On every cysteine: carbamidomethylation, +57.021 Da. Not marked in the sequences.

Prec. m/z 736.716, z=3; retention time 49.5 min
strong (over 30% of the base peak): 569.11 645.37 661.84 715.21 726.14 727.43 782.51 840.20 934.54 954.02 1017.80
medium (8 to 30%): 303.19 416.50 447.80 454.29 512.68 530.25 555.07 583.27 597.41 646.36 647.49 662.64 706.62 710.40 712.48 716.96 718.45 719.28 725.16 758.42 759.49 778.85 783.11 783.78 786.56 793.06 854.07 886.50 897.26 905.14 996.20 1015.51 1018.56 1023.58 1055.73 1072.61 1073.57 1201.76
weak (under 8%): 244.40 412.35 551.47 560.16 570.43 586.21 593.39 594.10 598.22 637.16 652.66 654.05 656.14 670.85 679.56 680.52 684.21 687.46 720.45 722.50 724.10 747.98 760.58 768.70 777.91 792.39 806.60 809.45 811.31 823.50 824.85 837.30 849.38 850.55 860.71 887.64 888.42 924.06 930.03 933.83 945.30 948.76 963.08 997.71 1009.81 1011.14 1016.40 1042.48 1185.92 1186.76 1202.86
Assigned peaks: {"b10(2+)": 569.11, "b13(2+)": 726.14, "b14(2+)": 782.51, "b18(2+)": 1017.80, "y5": 645.37, "b12(2+)": 661.84, "b15(2+)": 840.20, "y9": 1072.61, "b16(2+)": 897.26, "b9(2+)": 512.68, "y4": 530.25, "b11(2+)": 597.41, "y6": 758.42, "y7": 886.50, "b13-18(2+)": 716.96, "y2": 303.19, "y9 iso1": 1073.57, "y5 iso1": 646.36, "b8(2+)": 447.80, "y8": 1015.51, "b9": 1023.58, "y10(2+)": 593.39, "y7 iso1": 887.64, "y8 iso1": 1016.40, "b7": 823.50}
Assignment: [Carbamyl]-KKHADTVAELGEQIDNLQR
Match probability: 0.45
Lower-ranked matches: K[Carbamyl]KHADTVAELGEQIDNLQR - 0.25; KK[Carbamyl]HADTVAELGEQIDNLQR - 0.10

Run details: Source organism: Mus musculus. Proteins were digested with trypsin. Fragment spectra were generated by CID and measured on LTQ Orbitrap Elite. Expect fragment mass errors of up to 0.5 m/z.